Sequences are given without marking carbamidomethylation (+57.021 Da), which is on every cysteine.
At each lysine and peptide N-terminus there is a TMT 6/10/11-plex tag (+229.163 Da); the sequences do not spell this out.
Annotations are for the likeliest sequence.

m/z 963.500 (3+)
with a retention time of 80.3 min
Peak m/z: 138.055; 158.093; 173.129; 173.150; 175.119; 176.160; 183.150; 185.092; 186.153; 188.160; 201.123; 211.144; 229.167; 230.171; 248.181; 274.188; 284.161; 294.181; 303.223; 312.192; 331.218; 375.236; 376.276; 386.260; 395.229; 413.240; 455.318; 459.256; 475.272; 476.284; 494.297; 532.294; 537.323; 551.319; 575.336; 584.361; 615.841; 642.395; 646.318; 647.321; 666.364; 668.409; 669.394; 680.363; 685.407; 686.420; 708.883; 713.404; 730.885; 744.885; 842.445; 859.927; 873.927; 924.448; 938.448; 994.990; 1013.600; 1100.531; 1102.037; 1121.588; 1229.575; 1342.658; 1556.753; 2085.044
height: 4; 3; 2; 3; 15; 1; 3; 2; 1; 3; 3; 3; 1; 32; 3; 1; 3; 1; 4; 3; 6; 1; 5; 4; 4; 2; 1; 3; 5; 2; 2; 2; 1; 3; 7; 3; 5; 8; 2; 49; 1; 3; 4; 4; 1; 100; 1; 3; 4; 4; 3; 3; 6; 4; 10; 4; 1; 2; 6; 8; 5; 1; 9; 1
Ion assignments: 158.093 -> y1-17; 173.129 -> int. TV-28; 175.119 -> y1; 183.150 -> int. PL-28; 201.123 -> int. TV; 211.144 -> int. PL; 230.171 -> intact tag; 274.188 -> y2; 294.181 -> int. PLT-18; 303.223 -> a1; 312.192 -> int. PLT; 331.218 -> b1; 375.236 -> y3; 413.240 -> int. PLTT; 455.318 -> int. PK; 459.256 -> y4-17; 475.272 -> b3; 476.284 -> y4; 532.294 -> b4; 551.319 -> b7^2; 584.361 -> int. PKE; 615.841 -> b8^2; 647.321 -> b5; 668.409 -> y6-18; 669.394 -> y6-17; 680.363 -> b9^2; 686.420 -> y6; 713.404 -> int. PKEE; 744.885 -> b10^2; 842.445 -> int. PKEEE; 873.927 -> b12^2; 938.448 -> b13^2; 994.990 -> b14^2; 1013.600 -> y9; 1102.037 -> b16^2; 1121.588 -> y17^2
ID: TGSGDPKEEEEEELVDPLTTVR
P(correct): 99%
Chemical formula: C117[13C]8H204N28[15N]2O47; Calculated monoisotopic mass: 2887.4704 Da; Share of listed intensity explained: 78%; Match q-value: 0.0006; Observed mass: 2887.478 Da; Termini: one end was not made by the enzyme; Stretches of unproven order: G2-S3, P6-K7, V15-D16, P17-L18

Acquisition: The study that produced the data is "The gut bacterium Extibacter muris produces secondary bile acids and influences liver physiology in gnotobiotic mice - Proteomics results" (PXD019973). The specimen is from Mus musculus. Recorded for this sample: material: liver. Peptides were generated by digestion with trypsin. Spectrometer: Q Exactive HF.